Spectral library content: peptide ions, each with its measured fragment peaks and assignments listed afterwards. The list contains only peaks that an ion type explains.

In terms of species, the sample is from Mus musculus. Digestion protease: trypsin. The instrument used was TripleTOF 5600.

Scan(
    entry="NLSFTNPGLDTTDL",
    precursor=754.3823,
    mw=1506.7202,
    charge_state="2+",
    mz=np.array([831.404, 383.199, 228.135, 247.133, 564.270, 677.332, 814.379, 1376.686, 945.424, 745.384, 120.083, 348.184, 444.219, 563.292, 944.487, 318.133, 1376.638, 297.159, 200.139, 300.123, 330.178]),
    int=np.array([100, 31, 30, 26, 26, 20, 20, 20, 19, 19, 18, 15, 15, 15, 15, 13, 13, 13, 13, 13, 13]),
    annotation=["b8", "internal PGLD", "b2", "y2", "y5", "b6", "b8-NH3", "y13-NH3", "y9", "p-H2O(2+)", "immonium F", "y3", "b4-H2O", "b5", "b9", "internal DTT", "b13", "b3-H2O", "a2", "internal DTT-H2O", "y3-H2O"]
)
Match confidence: 0.99